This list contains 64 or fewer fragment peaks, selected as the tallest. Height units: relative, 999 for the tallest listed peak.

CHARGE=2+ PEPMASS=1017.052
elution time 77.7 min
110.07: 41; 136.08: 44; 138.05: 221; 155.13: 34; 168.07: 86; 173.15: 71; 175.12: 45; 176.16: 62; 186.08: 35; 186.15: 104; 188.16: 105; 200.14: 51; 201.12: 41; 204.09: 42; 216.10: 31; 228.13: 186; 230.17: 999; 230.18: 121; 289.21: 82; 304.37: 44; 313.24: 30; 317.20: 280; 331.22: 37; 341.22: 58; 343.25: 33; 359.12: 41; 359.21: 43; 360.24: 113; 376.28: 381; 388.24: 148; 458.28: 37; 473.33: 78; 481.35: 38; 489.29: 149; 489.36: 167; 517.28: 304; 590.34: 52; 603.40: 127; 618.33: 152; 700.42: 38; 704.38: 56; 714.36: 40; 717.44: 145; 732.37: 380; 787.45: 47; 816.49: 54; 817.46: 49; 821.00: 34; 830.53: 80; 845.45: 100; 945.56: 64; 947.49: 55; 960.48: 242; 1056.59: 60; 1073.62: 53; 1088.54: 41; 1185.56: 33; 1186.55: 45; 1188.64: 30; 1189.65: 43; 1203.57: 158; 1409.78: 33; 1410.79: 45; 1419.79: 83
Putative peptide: [+229.1629]-SAETNIDQDINNLK[+229.1629]
Posterior probability: 0.99
Close rivals: none
Modifications: a TMT 6/10/11-plex tag on the N-terminus and a TMT 6/10/11-plex tag on K14 | Formula: C80[13C]8H147N21[15N]2O31 | Monoisotopic mass: 2032.0842 Da | Bonds covered: 13 of 13 | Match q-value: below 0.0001 | Species: Homo sapiens | Observed mass: 2032.089 Da | Residues whose order the peaks leave open: none
Peaks accounted for:
y1 +K[+229.1629]	376.28
y2 +L	489.36
y3 +N	603.40
y4 +N	717.44
y5 +I	830.53
y6 +D	945.56
y7 +Q	1073.62
y8 +D	1188.64
b1 +[+229.1629]-S	317.20
b2 +A	388.24
b3 +E	517.28
b4 +T	618.33
b5 +N	732.37
b6 +I	845.45
b7 +D	960.48
b8 +Q	1088.54
b9 +D	1203.57
y4-NH3	700.42
y7-NH3	1056.59
b5-H2O	714.36
b9-H2O	1185.56
a1	289.21
a2	360.24
a3	489.29
a4	590.34
a5	704.38
a6	817.46
int(NI-CO)	200.14
int(TN)	216.10
int(NI)	228.13
int(DQD)	359.12
intact tag	230.17
b9-H2O isotope	1186.55
y8 isotope	1189.65

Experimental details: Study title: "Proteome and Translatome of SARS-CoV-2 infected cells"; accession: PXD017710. Sample from Homo sapiens. Conditions of this sample: run type: fraction series; material: cells; fraction: 3. The proteins had been digested by trypsin. Spectra were recorded on Q Exactive HF using HCD fragmentation.